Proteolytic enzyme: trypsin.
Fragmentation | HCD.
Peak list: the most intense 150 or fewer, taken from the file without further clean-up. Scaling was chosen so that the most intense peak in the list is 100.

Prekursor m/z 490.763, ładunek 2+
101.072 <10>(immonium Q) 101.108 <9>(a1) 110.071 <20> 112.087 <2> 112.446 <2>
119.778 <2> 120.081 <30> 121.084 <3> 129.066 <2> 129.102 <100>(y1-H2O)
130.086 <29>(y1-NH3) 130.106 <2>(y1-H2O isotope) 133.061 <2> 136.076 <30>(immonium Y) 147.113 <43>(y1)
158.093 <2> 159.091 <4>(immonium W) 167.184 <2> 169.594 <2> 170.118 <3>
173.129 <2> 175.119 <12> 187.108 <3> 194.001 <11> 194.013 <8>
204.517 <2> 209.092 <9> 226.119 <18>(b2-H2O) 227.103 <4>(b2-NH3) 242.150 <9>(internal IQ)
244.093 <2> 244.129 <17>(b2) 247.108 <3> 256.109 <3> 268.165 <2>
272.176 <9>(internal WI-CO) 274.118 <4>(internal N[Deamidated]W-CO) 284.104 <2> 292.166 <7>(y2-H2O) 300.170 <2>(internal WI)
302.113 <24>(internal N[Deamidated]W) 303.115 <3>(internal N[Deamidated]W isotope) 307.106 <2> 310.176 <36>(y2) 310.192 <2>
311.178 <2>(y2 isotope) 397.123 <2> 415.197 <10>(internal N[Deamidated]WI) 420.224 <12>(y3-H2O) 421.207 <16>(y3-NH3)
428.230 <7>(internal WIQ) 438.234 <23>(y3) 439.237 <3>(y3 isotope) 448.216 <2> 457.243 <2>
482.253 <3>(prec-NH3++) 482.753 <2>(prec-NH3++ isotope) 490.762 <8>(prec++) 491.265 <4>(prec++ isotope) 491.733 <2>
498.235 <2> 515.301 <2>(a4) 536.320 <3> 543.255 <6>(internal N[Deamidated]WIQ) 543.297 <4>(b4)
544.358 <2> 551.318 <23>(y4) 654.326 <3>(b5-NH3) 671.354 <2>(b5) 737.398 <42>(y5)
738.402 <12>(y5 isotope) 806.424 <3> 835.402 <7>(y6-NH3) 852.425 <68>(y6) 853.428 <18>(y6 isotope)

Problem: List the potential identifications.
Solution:
1. KN[Deamidated]WIQYK - 99%